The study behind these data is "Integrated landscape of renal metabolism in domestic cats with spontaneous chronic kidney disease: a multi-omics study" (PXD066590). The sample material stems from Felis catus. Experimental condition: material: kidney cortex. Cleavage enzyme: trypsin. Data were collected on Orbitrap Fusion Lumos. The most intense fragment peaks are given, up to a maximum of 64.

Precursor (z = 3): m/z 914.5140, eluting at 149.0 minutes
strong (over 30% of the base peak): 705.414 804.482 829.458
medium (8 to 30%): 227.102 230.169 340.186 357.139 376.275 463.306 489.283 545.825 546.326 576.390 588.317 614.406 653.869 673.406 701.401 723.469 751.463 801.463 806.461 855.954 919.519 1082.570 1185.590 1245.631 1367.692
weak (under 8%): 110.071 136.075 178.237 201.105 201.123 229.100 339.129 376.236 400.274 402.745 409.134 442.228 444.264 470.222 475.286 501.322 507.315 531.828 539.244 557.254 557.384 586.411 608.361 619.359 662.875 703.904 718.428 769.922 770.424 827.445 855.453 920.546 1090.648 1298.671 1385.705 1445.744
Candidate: [+229.1629]-GITLHPELFSVDNGLLTPTMK[+229.1629]
Reliability: 0.99
Calculated monoisotopic mass: 2740.5239 Da
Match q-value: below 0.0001
Protein's organism: Felis catus
Measured neutral mass: 2740.520 Da
Residues the ladder does not order: G1-I2, P6-E7, V11-D12, N13-G14
Matched peaks: y(4) 705.414 | b(5) 751.463 | b(4) 614.406 | y(1) 376.275 | b(7)++ 489.283 | y(5) 806.461 | whole tag 230.169 | b(14)++ M+1 855.954 | b(8)++ M+1 546.326 | b(8)++ 545.825 | b(10)-H2O++ 653.869 | a(5) 723.469 | internal-PEL 340.186 | b(5)++ 376.236 | b(12)++ M+1 770.424 | b(14)++ 855.453 | b(9)++ 619.359 | b(3) 501.322 | y(3) 608.361 | Imm-H 110.071 | y(2) 507.315 | b(12)++ 769.922 | b(10)++ 662.875 | a(4) 586.411 | b(8) 1090.648 | b(2) 400.274